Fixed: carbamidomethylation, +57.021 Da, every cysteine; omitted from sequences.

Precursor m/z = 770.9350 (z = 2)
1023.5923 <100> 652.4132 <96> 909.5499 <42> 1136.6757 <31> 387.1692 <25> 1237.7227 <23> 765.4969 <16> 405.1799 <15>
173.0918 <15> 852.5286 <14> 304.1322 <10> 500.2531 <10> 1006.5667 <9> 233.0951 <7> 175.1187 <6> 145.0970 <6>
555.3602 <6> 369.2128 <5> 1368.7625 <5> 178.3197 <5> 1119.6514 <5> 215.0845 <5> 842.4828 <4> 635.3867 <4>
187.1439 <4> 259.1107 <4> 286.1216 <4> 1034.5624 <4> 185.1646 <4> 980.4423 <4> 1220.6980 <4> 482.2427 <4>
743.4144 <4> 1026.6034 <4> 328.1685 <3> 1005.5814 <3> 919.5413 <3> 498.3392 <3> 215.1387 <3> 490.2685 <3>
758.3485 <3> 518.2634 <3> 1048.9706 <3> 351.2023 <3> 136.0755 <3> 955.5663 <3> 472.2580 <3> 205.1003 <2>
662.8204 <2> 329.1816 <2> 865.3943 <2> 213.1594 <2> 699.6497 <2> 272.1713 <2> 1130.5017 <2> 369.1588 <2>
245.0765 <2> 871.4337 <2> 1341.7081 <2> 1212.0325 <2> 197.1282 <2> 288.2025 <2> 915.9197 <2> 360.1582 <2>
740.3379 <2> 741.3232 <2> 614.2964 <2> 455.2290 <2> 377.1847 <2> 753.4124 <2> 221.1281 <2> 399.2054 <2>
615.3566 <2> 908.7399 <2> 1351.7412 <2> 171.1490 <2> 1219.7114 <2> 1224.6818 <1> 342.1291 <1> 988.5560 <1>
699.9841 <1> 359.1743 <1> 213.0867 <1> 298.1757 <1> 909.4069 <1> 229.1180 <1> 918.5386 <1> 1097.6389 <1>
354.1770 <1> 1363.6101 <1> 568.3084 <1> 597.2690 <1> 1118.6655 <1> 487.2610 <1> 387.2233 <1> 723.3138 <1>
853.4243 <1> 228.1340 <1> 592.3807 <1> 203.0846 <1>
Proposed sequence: TAMTINGSLPGPLLR
Probability: 80%
Other contenders: TAMTINGSLPGPILR, 10%
Leucine and isoleucine cannot be told apart here.
Observed mass: 1539.855 Da
Fragment annotation (best match): 175.1187 -> y1 | 288.2025 -> y2 | 498.3392 -> y4 | 555.3602 -> y5 | 652.4132 -> y6 | 765.4969 -> y7 | 852.5286 -> y8 | 909.5499 -> y9 | 1023.5923 -> y10 | 1136.6757 -> y11 | 1237.7227 -> y12 | 1368.7625 -> y13 | 173.0918 -> b2 | 304.1322 -> b3 | 405.1799 -> b4 | 518.2634 -> b5 | 635.3867 -> y6-NH3 | 1005.5814 -> y10-H2O | 1006.5667 -> y10-NH3 | 1118.6655 -> y11-H2O | 1119.6514 -> y11-NH3 | 1219.7114 -> y12-H2O | 1220.6980 -> y12-NH3 | 1351.7412 -> y13-NH3 | 286.1216 -> b3-H2O | 387.1692 -> b4-H2O | 500.2531 -> b5-H2O | 614.2964 -> b6-H2O | 758.3485 -> b8-H2O | 871.4337 -> b9-H2O | 145.0970 -> a2 | 377.1847 -> a4 | 490.2685 -> a5 | 187.1439 -> int TI-CO | 197.1282 -> int TI-H2O | 203.0846 -> int AM | 205.1003 -> int MT-CO | 215.0845 -> int MT-H2O | 215.1387 -> int TI | 228.1340 -> int IN | 233.0951 -> int MT | 298.1757 -> int SLP | 329.1816 -> int TIN

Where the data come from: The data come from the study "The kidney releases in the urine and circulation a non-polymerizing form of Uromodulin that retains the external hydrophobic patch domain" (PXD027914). The enzyme used for digestion was trypsin. The data were collected using HCD fragmentation.